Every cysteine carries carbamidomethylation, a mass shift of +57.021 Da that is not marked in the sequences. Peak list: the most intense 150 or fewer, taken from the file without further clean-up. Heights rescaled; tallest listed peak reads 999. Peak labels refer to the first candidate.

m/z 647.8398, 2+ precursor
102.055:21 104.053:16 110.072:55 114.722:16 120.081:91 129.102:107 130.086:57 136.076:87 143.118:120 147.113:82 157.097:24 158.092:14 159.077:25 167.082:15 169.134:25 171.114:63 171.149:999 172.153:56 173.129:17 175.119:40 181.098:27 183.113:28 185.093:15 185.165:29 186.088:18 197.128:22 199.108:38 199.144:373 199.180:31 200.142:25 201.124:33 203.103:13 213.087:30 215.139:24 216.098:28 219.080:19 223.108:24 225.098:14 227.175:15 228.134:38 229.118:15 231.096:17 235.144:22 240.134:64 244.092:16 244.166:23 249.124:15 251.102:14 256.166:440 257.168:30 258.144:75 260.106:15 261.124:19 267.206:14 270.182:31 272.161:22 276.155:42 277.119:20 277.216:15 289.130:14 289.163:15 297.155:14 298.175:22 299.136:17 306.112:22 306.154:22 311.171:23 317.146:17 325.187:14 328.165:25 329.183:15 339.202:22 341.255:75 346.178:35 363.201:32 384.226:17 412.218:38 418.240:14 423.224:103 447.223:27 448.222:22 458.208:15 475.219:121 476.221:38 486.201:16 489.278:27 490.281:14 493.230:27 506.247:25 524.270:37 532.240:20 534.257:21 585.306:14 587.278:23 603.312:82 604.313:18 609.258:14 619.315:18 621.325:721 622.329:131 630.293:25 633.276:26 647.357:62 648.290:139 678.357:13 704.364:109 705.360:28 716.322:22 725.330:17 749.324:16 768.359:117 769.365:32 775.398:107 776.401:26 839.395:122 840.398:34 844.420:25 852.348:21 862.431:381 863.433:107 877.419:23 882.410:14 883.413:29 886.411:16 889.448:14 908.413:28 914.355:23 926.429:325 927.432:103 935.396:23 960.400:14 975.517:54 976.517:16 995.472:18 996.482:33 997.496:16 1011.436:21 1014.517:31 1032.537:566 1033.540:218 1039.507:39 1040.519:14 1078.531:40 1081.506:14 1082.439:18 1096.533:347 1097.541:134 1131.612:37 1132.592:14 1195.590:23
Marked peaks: 147.113 = y(1); 276.155 = y(2); 423.224 = y(3); 524.270 = y(4); 621.325 = y(5); 768.359 = y(6); 839.395 = y(7); 926.429 = y(8); 1039.507 = y(9); 1096.533 = y(10); 199.144 = b(2); 256.166 = b(3); 129.102 = y(1)-H2O; 130.086 = y(1)-NH3; 258.144 = y(2)-H2O; 603.312 = y(5)-H2O; 704.364 = y(6)-CH4SO; 775.398 = y(7)-CH4SO; 862.431 = y(8)-CH4SO; 908.413 = y(8)-H2O; 975.517 = y(9)-CH4SO; 1032.537 = y(10)-CH4SO; 1078.531 = y(10)-H2O; 1131.612 = y(11)-CH4SO; 171.149 = a(2); 143.118 = internal GL-CO; 157.097 = internal VG; 159.077 = internal SA; 171.114 = internal GL; 173.129 = internal LS-CO; 181.098 = internal PT-H2O; 183.113 = internal LS-H2O; 199.108 = internal PT; 201.124 = internal LS; 219.080 = internal AM(+15.99); 249.124 = internal TF; 270.182 = internal VGL; 272.161 = internal LSA; 277.119 = internal FE; 306.112 = internal SAM(+15.99); 328.165 = internal PTF-H2O; 329.183 = internal GLSA; 346.178 = internal PTF; 475.219 = internal PTFE; 102.055 = immonium E; 104.053 = immonium M; 120.081 = immonium F; 172.153 = a(2) isotope; 257.168 = b(3) isotope; 476.221 = internal PTFE isotope; 604.313 = y(5)-H2O isotope; 622.329 = y(5) isotope; 769.365 = y(6) isotope; 776.401 = y(7)-CH4SO isotope; 840.398 = y(7) isotope; 863.433 = y(8)-CH4SO isotope; 927.432 = y(8) isotope; 976.517 = y(9)-CH4SO isotope; 1033.540 = y(10)-CH4SO isotope; 1040.519 = y(9) isotope; 1097.541 = y(10) isotope
Possible peptides:
#1 VVGLSAM(+15.99)PTFEK (0.99)
PTMs: oxidation on M7; Chemical formula: C58H95N13O18S; Monoisotopic mass: 1293.6639 Da; Precursor mass error: +0.9 ppm; Cleavages seen: 10 of 11; Source protein: ATP synthase gamma chain (atpG, A0AAI8QGD5); Location: 146-157; Order not shown by the fragments: none

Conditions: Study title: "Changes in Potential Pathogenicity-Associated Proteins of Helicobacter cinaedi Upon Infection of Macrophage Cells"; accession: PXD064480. Organism(s): Helicobacter cinaedi CCUG 18818 = ATCC BAA-847. Conditions of this sample: strain: ATCC BAA-847. The proteins underwent trypsin digestion. Spectra from Q Exactive HF.